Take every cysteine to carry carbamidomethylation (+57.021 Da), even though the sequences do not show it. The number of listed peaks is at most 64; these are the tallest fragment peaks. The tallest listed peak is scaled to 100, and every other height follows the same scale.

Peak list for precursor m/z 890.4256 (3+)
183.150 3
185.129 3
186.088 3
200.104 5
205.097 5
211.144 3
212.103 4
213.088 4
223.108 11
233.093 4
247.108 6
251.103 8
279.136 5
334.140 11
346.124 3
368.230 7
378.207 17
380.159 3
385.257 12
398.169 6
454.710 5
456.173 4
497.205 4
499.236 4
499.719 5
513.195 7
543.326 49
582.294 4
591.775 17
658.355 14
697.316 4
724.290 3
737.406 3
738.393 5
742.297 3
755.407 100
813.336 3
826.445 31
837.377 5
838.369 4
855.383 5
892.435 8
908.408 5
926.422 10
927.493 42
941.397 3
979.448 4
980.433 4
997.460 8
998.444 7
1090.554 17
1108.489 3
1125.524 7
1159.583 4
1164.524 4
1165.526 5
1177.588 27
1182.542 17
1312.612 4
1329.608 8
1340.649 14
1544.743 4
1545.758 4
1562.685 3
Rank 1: AIGPNEDGTAAQGFYSYTAPDGTPIR
Certainty: 0.99
Alternative assignments: none in contention
Modifications: none
Calculated mass: 2668.2405 Da
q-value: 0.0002
Protein: Endocuticle structural glycoprotein Abd-1 (Abd-1, A0A222NTA5)
Residues: 119-144
Precursor neutral mass: 2668.255 Da
Assigned peaks: {"183.150": "PI-28 internal", "185.129": "b2", "186.088": "QG internal", "200.104": "AQ internal", "205.097": "GF internal", "211.144": "PI internal", "212.103": "PN internal", "213.088": "PD internal", "223.108": "YS-28 internal", "233.093": "YS-18 internal", "251.103": "YS internal", "368.230": "y3-17", "378.207": "y7^2", "380.159": "FYS-18 internal", "385.257": "y3", "398.169": "FYS internal", "456.173": "PNED internal", "513.195": "PNEDG internal", "543.326": "y5", "582.294": "b6", "658.355": "y6", "697.316": "b7", "755.407": "y7", "826.445": "y8", "837.377": "b9-18", "855.383": "b9", "908.408": "b10-18", "926.422": "b10", "927.493": "y9", "979.448": "b11-18", "980.433": "b11-17", "997.460": "b11", "1090.554": "y10", "1108.489": "b12-17", "1125.524": "b12", "1159.583": "y11-18", "1164.524": "b13-18", "1165.526": "b13-18 13C", "1177.588": "y11", "1182.542": "b13", "1329.608": "b14", "1340.649": "y12", "1544.743": "y14", "1545.758": "y14 13C", "1562.685": "b16-17"}

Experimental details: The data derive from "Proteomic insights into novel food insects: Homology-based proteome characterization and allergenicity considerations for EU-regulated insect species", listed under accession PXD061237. Six edible insect species were profiled by nanoflow LC-MS/MS to build homology-based protein databases and detect allergens. The design compares species rather than treatments. Dried whole insects milled to powder; heterogeneous phase digestion with trypsin after TCEP reduction and IAA alkylation; nano-HPLC C18 (short 12 min or long 92 min gradient), Q Exactive DDA top 10. Recorded for this sample: material: dried whole insect powder. Proteins were subjected to digestion with trypsin. Mass spectrometer used: Q Exactive HF.